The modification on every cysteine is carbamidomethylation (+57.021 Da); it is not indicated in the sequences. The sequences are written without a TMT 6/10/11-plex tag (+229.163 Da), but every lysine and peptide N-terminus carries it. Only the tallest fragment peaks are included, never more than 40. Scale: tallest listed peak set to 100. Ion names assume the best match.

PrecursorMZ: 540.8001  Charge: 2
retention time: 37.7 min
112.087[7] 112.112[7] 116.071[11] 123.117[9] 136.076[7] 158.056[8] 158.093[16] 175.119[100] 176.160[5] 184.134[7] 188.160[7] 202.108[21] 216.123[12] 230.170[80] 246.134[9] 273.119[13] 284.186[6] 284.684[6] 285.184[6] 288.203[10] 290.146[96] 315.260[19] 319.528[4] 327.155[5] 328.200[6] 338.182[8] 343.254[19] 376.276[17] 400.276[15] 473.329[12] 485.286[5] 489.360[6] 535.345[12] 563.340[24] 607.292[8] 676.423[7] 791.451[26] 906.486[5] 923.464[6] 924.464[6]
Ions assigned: 175.12: y1; 290.15: y2; 230.17: intact tag; 791.45: b5; 563.34: b3; 343.25: b1; 315.26: a1; 158.09: y1-NH3; 400.28: b2; 273.12: y2-NH3; 535.35: a3; 112.09: immonium R-NH3; 136.08: immonium Y; 676.42: b4; 906.49: b6
Top candidate: IGYLN[Deamidated]DR
Est. probability: 0.99
Elemental formula: C45[13C]4H78N11[15N]O15 | Mass error: +3.9 ppm | Intensity explained: 68% | Taxon: Mus musculus

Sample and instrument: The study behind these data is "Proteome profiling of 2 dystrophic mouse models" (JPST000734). The sample was taken from Mus musculus. Sample details: strain: C57BL/6 background; material: tibialis anterior muscle; health: mixed: healthy and Duchenne muscular dystrophy models; multiplexed genotypes: wild type, mdx, mdx52 (3 mice each); fraction: IEF fraction 28. Protein cleavage by trypsin. Spectra from Q Exactive, fragmentation method HCD.